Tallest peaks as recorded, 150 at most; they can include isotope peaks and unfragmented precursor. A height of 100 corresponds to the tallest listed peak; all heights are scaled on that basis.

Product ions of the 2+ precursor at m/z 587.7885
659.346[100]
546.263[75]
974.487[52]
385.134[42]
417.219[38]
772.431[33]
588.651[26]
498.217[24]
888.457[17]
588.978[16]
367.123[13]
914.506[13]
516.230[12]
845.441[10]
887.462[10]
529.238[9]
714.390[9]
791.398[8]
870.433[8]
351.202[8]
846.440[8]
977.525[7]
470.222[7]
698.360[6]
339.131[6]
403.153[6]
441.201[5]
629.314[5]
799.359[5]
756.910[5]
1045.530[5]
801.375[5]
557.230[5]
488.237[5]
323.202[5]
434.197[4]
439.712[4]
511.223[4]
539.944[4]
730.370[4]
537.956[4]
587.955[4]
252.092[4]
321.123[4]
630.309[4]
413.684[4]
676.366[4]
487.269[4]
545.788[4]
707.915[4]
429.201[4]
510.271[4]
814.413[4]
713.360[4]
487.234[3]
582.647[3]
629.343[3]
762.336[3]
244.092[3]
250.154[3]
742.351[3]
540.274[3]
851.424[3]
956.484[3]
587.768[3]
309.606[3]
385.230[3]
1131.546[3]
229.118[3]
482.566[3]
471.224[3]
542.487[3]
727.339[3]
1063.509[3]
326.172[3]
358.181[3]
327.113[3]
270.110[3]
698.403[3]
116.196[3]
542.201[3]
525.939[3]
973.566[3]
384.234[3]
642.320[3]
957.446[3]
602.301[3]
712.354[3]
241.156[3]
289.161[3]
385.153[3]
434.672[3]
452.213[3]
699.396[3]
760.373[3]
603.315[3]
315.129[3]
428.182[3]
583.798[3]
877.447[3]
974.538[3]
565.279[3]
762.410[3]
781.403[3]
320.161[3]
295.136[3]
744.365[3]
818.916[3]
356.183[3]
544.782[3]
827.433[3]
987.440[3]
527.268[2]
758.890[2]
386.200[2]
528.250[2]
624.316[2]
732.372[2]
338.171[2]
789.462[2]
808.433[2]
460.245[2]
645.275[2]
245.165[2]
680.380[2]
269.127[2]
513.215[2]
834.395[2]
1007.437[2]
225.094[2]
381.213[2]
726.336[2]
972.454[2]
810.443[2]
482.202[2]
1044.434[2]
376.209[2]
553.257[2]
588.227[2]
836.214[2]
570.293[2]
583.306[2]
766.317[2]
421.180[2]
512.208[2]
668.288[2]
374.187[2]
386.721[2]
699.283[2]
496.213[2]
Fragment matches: y2 +NR = 289.16, y3 +Q = 417.22, y4 +E = 546.26, y5 +L = 659.35, y6 +L = 772.43, y6^2 = 386.72, y7 +D = 887.46, y8 +S = 974.49, y9 +A = 1045.53, b4 = 403.15, b5 +L = 516.23, b6 +L = 629.31, y4-H2O = 528.25, y4-NH3 = 529.24, y5-NH3 = 642.32, y7-NH3 = 870.43, y8-H2O = 956.48, b3-H2O = 270.11, b4-H2O = 385.13, b5-H2O = 498.22, a5 = 488.24, int. DL = 229.12
Peptide: EASDLLEQNR (prob. 99%)
Formula: C47H79N15O20
Theoretical neutral mass: 1173.5626 Da
Bond coverage: 8 of 9
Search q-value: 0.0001
Protein: Myosin phosphatase Rho-interacting protein (MPRIP, Q6WCQ1)
Position in protein: 689-698
Organism: Homo sapiens
Precursor neutral mass: 1173.562 Da

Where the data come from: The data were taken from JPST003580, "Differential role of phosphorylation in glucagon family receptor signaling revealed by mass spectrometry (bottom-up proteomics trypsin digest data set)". Sample organism: Homo sapiens. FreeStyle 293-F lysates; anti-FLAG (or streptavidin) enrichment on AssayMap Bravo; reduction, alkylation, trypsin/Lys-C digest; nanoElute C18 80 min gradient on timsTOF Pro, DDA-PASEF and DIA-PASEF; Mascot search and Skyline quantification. Recorded for this sample: strain: FreeStyle 293-F; material: cells; treatment: vehicle (DMSO); time: 10 min. Peptides were produced with trypsin as the protease.